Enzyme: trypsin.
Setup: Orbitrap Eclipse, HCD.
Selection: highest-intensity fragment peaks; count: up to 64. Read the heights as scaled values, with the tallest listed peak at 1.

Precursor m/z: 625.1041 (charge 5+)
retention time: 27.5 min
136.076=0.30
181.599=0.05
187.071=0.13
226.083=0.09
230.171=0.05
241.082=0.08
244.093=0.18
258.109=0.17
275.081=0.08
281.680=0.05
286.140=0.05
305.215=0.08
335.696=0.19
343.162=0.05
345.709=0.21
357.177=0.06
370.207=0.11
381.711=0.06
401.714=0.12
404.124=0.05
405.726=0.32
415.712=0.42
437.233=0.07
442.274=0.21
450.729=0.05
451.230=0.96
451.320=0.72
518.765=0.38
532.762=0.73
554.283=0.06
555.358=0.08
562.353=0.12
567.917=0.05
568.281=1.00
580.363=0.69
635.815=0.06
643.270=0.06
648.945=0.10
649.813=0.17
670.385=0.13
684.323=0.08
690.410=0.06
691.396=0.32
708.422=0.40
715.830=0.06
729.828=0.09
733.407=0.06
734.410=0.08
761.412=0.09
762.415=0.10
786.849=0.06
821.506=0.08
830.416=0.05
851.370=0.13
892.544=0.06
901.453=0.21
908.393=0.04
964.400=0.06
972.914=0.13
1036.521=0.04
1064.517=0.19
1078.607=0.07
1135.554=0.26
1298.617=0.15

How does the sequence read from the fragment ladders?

The neutral mass is 3120.484 Da for the 5+ precursor at m/z 625.1041.

y ladder as read from the C-terminus, with water plus a proton (19.018) as the base:
y1 451.320: +432.302 = K(+304.21)
y2 580.363: +129.043 = E
y3 708.422: +128.059 = Q
y4 821.506: +113.084 = L/I
y5 892.544: +71.038 = A
y(n) 1078.607: +186.063 = perhaps W, or A + D, or E + G (order unknown)
Last y ion to MH+: 2042.88 = a stretch that the mass alone does not identify

b ladder, read from the N-terminal end, beginning with a proton (1.007):
b1 442.274: +441.267 = H with the terminal +304.21
b2 555.358: +113.084 = L/I
b3 670.385: +115.027 = D
b4 830.416: +160.031 = C(+57.02)
b5 901.453: +71.037 = A
b6 1064.517: +163.064 = Y
b7 1135.554: +71.037 = A
b8 1298.617: +163.063 = Y

b 1298.617 plus y 1078.607 differs from the neutral mass plus two protons by 745.27 = a stretch that the mass alone does not identify

These singly charged ions give only part of the sequence: [TMTpro]-HLDC[Carbamidomethyl]AYAY{745.27}{186.063}ALQEK[TMTpro]. Any L could be I.

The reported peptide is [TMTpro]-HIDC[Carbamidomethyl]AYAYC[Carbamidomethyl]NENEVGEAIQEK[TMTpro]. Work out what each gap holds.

- C[Carbamidomethyl]NENEV: calculated 745.270, observed 745.27
- GE: calculated 186.064, observed 186.063
The peptide's calculated mass is 3120.478 Da.

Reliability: 99%
Labelled peaks:
ion	m/z
imm. Y	136.076
int GE	187.071
int NE-H2O	226.083
int NE	244.093
int QE	258.109
int C[Carbamidomethyl]N	275.081
y2-H2O²⁺	281.680
int EVG	286.140
cleaved tag	305.215
b3²⁺	335.696
int NEV	343.162
y3-H2O²⁺	345.709
int VGEA	357.177
int C[Carbamidomethyl]NE	404.124
b4²⁺	415.712
b1	442.274
b5²⁺	451.230
y1	451.320
b6²⁺	532.762
b2	555.358
y2-H2O	562.353
b7²⁺	568.281
y2	580.363
b8²⁺	649.813
b3	670.385
y3-H2O	690.410
y3-NH3	691.396
y3	708.422
b9²⁺	729.828
b10²⁺	786.849
y4	821.506
b4	830.416
b11²⁺	851.370
y5	892.544
b5	901.453
b12²⁺	908.393
b13-NH3²⁺	964.400
b13²⁺	972.914
a6	1036.521
b6	1064.517
y7	1078.607
b7	1135.554
b8	1298.617